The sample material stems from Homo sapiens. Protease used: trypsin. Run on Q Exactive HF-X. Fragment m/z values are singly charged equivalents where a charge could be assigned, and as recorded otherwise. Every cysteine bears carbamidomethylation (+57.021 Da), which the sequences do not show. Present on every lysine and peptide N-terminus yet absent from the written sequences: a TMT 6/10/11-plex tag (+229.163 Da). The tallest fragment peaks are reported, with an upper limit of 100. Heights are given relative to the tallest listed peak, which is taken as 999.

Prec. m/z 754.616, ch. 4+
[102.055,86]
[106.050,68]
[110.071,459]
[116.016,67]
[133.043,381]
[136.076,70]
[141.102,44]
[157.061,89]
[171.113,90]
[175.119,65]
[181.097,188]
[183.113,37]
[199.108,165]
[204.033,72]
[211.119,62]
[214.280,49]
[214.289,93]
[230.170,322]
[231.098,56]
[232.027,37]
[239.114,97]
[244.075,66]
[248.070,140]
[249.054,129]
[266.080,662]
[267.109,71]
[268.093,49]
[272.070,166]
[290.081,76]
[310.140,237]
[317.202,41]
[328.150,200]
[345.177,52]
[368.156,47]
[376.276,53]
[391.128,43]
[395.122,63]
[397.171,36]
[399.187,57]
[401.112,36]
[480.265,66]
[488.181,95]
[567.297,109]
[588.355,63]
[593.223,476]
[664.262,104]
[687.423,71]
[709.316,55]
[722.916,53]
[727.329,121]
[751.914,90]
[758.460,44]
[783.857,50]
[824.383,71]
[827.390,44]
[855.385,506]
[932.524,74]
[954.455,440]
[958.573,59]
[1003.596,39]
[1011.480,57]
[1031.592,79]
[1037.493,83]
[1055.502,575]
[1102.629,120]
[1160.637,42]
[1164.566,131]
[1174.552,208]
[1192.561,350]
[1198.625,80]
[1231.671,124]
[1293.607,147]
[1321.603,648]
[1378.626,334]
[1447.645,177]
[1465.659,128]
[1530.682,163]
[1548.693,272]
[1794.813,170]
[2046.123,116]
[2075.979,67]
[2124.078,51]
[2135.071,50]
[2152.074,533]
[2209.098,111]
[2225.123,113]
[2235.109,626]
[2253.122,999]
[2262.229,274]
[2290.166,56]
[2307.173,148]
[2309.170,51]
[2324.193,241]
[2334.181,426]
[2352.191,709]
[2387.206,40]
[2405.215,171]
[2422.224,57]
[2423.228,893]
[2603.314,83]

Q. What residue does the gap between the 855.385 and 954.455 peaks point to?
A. Delta = 99.070; match: valine (V) (residue mass 99.068).

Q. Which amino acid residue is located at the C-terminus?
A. Serine [S].

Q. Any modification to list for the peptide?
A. No.

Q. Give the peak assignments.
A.
mz,ion
106.050,y_1+
266.080,y_2+
395.122,y_3+
593.223,y_5+
664.262,y_6+
317.202,b_1+
480.265,b_2+
567.297,b_3+
727.329,b_4+
855.385,b_5+
954.455,b_6+
1055.502,b_7+
1192.561,b_8+
1321.603,b_9+
1378.626,b_10+
1465.659,b_11+
783.857,b_12++
1794.813,b_14+
2152.074,b_15+
2253.122,b_16+
2352.191,b_17+
2423.228,b_18+
248.070,y_2-H2O+
709.316,b_4-H2O+
1037.493,b_7-H2O+
1174.552,b_8-H2O+
1447.645,b_11-H2O+
1548.693,b_12-H2O+
824.383,b_13-H2O++
2235.109,b_16-H2O+
2334.181,b_17-H2O+
2405.215,b_18-H2O+
2603.314,b_20-H2O+
827.390,a_5+
1164.566,a_8+
1293.607,a_9+
2124.078,a_15+
2225.123,a_16+
2324.193,a_17+
171.113,internal VA
181.097,internal PT-H2O
199.108,internal PT
211.119,internal TH-CO
231.098,internal TE
239.114,internal TH
267.109,internal HE
272.070,internal EC-H2O
290.081,internal EC
310.140,internal PTE-H2O
328.150,internal PTE
345.177,internal GSTV
368.156,internal THE
391.128,internal TEC
399.187,internal APTE
488.181,internal PTEC
588.355,internal EKT
687.423,internal TVEK
102.055,immonium E
110.071,immonium H
133.043,immonium C(cam)
136.076,immonium Y
230.170,whole tag

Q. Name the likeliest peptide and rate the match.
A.
* SYSCQVTHEGSTVEKTVAPTECS (almost certain, 99%)

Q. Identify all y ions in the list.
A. y1, y2, y3, y5 and y6.